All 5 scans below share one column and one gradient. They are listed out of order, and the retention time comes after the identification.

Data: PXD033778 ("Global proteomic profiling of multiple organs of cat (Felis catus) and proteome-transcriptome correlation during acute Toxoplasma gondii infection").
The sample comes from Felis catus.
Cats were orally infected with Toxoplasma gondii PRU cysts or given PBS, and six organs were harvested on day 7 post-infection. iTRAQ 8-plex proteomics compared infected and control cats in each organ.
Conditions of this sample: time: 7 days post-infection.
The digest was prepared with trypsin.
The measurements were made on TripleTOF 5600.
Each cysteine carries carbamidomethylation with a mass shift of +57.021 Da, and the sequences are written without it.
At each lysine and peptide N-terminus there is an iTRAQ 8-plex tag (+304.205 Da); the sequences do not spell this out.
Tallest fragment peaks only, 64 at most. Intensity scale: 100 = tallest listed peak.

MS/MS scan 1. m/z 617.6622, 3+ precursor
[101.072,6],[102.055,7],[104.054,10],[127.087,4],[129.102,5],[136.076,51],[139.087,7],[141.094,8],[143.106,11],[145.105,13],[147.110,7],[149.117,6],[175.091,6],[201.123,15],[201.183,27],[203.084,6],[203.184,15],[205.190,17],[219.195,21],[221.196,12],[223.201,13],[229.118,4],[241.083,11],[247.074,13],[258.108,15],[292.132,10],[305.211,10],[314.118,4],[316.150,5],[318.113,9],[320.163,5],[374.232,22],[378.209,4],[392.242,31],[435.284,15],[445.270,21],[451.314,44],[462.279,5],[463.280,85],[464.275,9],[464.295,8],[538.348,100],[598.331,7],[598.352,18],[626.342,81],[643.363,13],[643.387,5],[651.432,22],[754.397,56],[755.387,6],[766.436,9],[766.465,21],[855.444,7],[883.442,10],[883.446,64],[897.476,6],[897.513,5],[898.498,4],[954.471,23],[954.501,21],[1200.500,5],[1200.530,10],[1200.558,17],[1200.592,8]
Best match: SAYQEAMDISK
Match confidence: 0.99
Fragment annotation:
451.314,y1
538.348,y2
651.432,y3
766.465,y4
897.513,y5
392.242,b1
463.280,b2
626.342,b3
754.397,b4
883.446,b5
954.471,b6
1200.558,b8
445.270,b2-H2O
435.284,a2
598.352,a3
855.444,a5
175.091,internal AM-CO
201.123,internal IS
203.084,internal AM
229.118,internal DI
247.074,internal MD
258.108,internal QE
316.150,internal DIS
318.113,internal AMD
102.055,imm E
104.054,imm M
136.076,imm Y
305.211,intact tag
Eluted at 28.0 min

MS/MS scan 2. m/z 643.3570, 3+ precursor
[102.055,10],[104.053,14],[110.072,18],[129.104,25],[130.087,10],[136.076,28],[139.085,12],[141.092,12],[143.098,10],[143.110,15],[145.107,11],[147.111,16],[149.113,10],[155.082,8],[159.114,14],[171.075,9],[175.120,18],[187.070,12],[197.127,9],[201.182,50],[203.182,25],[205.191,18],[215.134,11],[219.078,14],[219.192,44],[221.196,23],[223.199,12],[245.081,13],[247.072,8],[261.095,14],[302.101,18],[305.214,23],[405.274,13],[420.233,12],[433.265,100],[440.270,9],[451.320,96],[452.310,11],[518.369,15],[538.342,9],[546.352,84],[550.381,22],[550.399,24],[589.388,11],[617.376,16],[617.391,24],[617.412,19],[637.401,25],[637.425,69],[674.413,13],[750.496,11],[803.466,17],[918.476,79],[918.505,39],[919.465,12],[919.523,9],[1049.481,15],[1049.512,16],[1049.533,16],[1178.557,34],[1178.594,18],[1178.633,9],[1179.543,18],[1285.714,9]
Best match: QLAGEDMEISVK
Match confidence: 0.99
Fragment annotation:
451.320,y1
550.381,y2
637.425,y3
750.496,y4
440.270,y5(2+)
433.265,b1
546.352,b2
617.391,b3
674.413,b4
803.466,b5
918.476,b6
1049.533,b7
1178.557,b8
405.274,a1
518.369,a2
589.388,a3
187.070,internal GE
219.078,internal DM-CO
247.072,internal DM
102.055,imm E
104.053,imm M
Eluted at 29.5 min

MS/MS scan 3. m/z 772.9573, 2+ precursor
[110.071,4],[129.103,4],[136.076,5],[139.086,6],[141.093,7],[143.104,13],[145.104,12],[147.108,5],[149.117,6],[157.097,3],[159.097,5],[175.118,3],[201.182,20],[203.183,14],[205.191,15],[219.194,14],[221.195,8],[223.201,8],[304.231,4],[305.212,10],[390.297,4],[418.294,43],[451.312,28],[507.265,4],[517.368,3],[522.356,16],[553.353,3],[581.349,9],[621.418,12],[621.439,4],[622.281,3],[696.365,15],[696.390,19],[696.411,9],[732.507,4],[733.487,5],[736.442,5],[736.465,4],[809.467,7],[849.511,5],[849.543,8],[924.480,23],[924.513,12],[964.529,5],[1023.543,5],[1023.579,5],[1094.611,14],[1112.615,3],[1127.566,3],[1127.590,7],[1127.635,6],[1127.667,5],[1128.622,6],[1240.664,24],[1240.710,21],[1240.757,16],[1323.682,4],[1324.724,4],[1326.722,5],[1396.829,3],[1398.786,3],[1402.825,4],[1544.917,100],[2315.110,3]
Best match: LYDIDVAK
Match confidence: 0.99
Fragment annotation:
451.312,y1
522.356,y2
621.418,y3
736.442,y4
849.543,y5
1127.635,y7
418.294,b1
581.349,b2
696.390,b3
809.467,b4
924.513,b5
1023.579,b6
1094.611,b7
390.297,a1
1544.917,parent
136.076,imm Y
305.212,intact tag
Eluted at 33.2 min

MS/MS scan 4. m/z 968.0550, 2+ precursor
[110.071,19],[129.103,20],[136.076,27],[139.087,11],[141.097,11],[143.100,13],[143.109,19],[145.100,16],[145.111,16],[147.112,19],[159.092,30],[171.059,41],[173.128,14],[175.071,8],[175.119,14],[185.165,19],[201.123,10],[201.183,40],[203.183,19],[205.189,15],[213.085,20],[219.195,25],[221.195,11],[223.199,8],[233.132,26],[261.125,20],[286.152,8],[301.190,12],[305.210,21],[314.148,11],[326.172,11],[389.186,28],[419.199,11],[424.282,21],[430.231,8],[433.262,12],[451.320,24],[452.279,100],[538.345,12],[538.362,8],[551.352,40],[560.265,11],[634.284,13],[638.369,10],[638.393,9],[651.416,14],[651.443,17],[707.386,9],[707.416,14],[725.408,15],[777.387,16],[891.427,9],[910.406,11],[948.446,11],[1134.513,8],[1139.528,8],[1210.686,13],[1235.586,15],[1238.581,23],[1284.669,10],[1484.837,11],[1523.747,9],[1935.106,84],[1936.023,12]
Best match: FVSSPFSLDLSK
Match confidence: 0.99
Fragment annotation:
451.320,y1
538.345,y2
651.443,y3
1210.686,y8
452.279,b1
551.352,b2
638.393,b3
725.408,b4
1284.669,b9
707.416,b4-H2O
424.282,a1
1935.106,parent
560.265,internal PFSLD
305.210,intact tag
Eluted at 44.2 min

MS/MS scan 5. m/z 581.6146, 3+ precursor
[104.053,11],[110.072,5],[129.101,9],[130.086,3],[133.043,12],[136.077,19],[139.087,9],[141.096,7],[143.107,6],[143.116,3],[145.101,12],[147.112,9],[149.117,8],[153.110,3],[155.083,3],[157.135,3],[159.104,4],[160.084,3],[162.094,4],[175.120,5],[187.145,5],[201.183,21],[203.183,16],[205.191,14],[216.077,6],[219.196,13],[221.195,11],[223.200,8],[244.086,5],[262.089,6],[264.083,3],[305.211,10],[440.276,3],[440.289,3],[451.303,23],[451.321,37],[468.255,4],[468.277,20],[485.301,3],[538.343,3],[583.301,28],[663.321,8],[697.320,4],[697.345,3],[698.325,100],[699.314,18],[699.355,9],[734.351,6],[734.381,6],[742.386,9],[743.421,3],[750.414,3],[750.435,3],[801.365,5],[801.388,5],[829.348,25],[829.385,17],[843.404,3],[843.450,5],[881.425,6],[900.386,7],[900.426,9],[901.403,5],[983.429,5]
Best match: YDDMATCMK
Match confidence: 0.99
Fragment annotation:
451.321,y1
742.386,y3
843.450,y4
468.277,b1
583.301,b2
698.325,b3
829.385,b4
983.429,b6-H2O
440.276,a1
104.053,imm M
133.043,imm C(cam)
136.077,imm Y
305.211,intact tag
Eluted at 25.5 min